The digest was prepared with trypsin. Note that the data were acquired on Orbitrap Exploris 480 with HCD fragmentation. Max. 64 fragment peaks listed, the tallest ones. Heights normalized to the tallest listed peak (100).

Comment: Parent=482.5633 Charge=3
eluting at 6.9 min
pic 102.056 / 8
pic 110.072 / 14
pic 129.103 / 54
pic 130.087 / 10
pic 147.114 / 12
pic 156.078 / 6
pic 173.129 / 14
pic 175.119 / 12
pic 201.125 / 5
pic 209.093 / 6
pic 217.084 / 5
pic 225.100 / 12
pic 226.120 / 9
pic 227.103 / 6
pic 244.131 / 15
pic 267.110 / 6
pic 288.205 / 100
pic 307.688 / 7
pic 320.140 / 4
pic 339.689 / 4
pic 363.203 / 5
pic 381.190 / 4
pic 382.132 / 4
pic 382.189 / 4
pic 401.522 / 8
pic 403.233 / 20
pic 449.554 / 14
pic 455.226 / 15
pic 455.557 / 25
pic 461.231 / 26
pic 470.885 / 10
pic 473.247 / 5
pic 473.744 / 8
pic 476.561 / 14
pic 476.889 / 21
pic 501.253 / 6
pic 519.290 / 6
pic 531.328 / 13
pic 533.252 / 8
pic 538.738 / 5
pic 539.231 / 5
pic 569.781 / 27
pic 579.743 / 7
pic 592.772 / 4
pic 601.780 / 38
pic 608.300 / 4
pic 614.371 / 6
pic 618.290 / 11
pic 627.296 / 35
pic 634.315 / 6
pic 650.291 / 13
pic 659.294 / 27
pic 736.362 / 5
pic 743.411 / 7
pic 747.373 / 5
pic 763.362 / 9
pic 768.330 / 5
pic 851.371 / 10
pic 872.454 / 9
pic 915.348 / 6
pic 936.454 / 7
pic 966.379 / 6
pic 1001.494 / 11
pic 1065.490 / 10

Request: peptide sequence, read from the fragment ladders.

At charge 3+, a precursor m/z of 482.5633 gives a neutral mass of 1444.668 Da.

The y series goes from the C-terminus, and its starting value is water plus a proton (19.018):
y1 175.119: +156.101 = R
y2 288.205: +113.086 = L/I
y3 403.233: +115.028 = D
y4 531.328: +128.095 = K
y? 936.454: +405.126 = an open gap
y? 1065.490: +129.036 = E
Subtract the last y ion from the whole peptide (MH+): 380.19 = an open gap

We read the b series from the N-terminus, starting from a proton (1.007):
b2 244.131: +243.124 = a gap, perhaps D + K, or R + S
b3 381.190: +137.059 = H
b? 768.330: +387.140 = an open gap
b? 915.348: +147.018 = M(+15.99)

From b 768.330, y 936.454 and the neutral mass: 258.10 = tentatively E + E

Sequence with mass gaps: <gap 243.124>HE<gap 258.10>M(+15.99)KDLR. I and L are not distinguished.

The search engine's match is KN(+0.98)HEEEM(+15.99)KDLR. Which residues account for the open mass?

KN(+0.98) accounts for the 243.124 gap (calc. 243.122).
EE accounts for the 258.10 gap (calc. 258.085).
Peptide mass: 1444.662 Da (calculated).

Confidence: 99%
Matched peaks: 102.06 is immonium E, 110.07 is immonium H, 175.12 is y1, 226.12 is b2-H2O, 227.10 is b2-NH3, 244.13 is b2, 267.11 is int HE, 288.21 is y2, 307.69 is y5-CH4SO 2+, 320.14 is b5 2+, 339.69 is y5 2+, 381.19 is b3, 401.52 is y9 3+, 403.23 is y3, 461.23 is precursor-CH4SO 3+, 476.56 is precursor-H2O 3+, 476.89 is precursor-NH3 3+, 501.25 is y8-CH4SO 2+, 531.33 is y4, 533.25 is y8 2+, 569.78 is y9-CH4SO 2+, 579.74 is b9 2+, 592.77 is y9-H2O 2+, 601.78 is y9 2+, 627.30 is y10-CH4SO 2+, 650.29 is y10-H2O 2+, 659.29 is y10 2+, 743.41 is y6-CH4SO, 768.33 is b6, 872.45 is y7-CH4SO, 915.35 is b7, 936.45 is y7, 1001.49 is y8-CH4SO, 1065.49 is y8